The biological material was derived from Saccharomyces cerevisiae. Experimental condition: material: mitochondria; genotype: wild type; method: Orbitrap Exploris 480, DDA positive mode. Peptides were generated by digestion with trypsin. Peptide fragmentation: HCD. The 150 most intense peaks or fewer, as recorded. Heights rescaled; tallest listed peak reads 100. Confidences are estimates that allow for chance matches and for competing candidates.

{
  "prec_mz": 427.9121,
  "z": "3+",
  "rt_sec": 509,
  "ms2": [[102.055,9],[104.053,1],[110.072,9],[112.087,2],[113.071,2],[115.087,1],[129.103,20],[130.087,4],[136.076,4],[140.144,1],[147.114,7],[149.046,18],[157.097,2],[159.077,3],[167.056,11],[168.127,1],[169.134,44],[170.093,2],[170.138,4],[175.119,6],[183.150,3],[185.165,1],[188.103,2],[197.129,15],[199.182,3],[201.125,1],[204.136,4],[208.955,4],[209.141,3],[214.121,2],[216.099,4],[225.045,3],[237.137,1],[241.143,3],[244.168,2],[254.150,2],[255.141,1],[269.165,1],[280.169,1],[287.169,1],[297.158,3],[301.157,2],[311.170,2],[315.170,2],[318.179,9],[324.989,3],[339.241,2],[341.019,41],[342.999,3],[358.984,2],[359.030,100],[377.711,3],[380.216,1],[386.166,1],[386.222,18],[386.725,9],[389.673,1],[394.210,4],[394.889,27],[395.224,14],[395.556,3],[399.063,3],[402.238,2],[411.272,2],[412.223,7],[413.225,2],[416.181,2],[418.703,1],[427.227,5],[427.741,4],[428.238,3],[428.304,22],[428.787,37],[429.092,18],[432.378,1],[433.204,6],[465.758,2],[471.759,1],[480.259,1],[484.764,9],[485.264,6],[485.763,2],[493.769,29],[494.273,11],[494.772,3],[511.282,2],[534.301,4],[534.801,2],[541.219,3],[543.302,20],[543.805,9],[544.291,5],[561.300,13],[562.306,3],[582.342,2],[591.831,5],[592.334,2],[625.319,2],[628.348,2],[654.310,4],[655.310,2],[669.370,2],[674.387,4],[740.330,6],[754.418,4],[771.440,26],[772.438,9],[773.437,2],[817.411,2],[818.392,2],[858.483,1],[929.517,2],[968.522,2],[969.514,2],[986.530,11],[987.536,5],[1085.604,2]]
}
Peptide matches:
1) VPVGGTPIKDNGK, probability 99%
PTMs: none
Calculated monoisotopic mass: 1280.7089 Da
Explained intensity: 50%
Cleavages seen: 11 of 12
Protein: Protein SCO1, mitochondrial (SCO1, P23833)
Residues: 51-63
Taxon: Saccharomyces cerevisiae
Observed mass: 1280.714 Da
Residues the ladder does not order: G5-T6
Annotated peaks: y1-H2O (129.10), y1-NH3 (130.09), y1 (147.11), a2 (169.13), a2 M+1 (170.14), b2 (197.13), y2 (204.14), int(VGG) (214.12), int(GGT) (216.10), int(PVG) (254.15), y3-NH3 (301.16), int(VGGT) (315.17), y3 (318.18), int(PIK) (339.24), y7-NH3++ (377.71), y7++ (386.22), y7++ M+1 (386.73), y12+++ (394.89), y12+++ M+1 (395.22), y12+++ M+2 (395.56), int(PVGGT) (412.22), int(PVGGT) M+1 (413.23), y4-NH3 (416.18), y4 (433.20), y10-H2O++ (484.76), y10-H2O++ M+1 (485.26), y10-H2O++ M+2 (485.76), y10++ (493.77), y10++ M+1 (494.27), y10++ M+2 (494.77), b6 (511.28), y11-H2O++ (534.30), y11-H2O++ M+1 (534.80), y11++ (543.30), y11++ M+1 (543.81), y5 (561.30), y5 M+1 (562.31), y12++ (591.83), y12++ M+1 (592.33), y6 (674.39), y7-NH3 (754.42), y7 (771.44), y7 M+1 (772.44), y7 M+2 (773.44), y9 (929.52), y10-H2O (968.52), y10-NH3 (969.51), y10 (986.53), y10 M+1 (987.54), y11 (1085.60)